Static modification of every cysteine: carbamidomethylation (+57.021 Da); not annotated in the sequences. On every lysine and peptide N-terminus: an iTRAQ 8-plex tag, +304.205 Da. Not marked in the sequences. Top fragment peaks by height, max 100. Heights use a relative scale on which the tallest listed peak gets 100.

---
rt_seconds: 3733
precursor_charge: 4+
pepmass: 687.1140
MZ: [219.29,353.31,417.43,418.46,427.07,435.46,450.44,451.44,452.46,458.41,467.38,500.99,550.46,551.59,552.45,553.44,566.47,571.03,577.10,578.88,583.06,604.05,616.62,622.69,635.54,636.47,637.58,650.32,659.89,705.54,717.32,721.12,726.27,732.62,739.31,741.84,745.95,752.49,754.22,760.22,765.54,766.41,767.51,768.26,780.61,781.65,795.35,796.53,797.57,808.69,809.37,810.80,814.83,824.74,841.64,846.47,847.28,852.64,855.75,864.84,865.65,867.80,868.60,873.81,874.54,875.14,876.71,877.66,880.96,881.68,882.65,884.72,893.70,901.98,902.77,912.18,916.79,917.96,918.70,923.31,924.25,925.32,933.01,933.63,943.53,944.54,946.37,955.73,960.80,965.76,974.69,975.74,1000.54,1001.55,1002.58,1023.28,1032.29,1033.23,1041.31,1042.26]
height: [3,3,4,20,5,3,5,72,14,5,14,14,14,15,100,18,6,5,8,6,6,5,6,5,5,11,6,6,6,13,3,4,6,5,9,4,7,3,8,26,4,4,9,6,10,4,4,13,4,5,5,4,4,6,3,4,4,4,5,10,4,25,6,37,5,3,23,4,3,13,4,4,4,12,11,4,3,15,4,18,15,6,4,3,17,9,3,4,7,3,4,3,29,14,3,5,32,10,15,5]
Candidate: IW(+31.99)CFGPDGTGPNILTDITK
Confidence: 85%
PTMs: dioxidation on W2
Elemental formula: C109[13C]14H193N29[15N]2O37S
Calculated mass: 2744.4305 Da
Matched intensity: 53%
Bonds covered: 13 of 18
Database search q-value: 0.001
Precursor neutral mass: 2744.427 Da
Order not fixed by the main ion series: P6-D7, T9-I13
What each peak is: 552.45 -> y2+; 451.44 -> y1+; 873.81 -> y14++; 1032.29 -> b16-H2O++; 1000.54 -> b5+; 876.71 -> b13++; 418.46 -> b1+; 553.44 -> y2+ M+1; 943.53 -> b4+; 1041.31 -> b16++; 452.46 -> y1+ M+1; 1001.55 -> b5+ M+1; 500.99 -> b5++; 705.54 -> b10-H2O++; 796.53 -> b3+; 881.68 -> y5+; 901.98 -> y15++; 636.47 -> b2+; 780.61 -> y4+; 767.51 -> y12++; 739.31 -> y11++; 944.54 -> b4+ M+1; 637.58 -> b2+ M+1; 882.65 -> y5+ M+1; 797.57 -> b3+ M+1; 781.65 -> y4+ M+1

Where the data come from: The sample material stems from Rattus rattus. Sample conditions: material: INS-1E insulinoma cells; strain: INS-1E. Proteins were digested with trypsin. Instrument: LTQ Orbitrap Velos, CID. Fragments were measured at unit resolution, so match them within 0.5 m/z.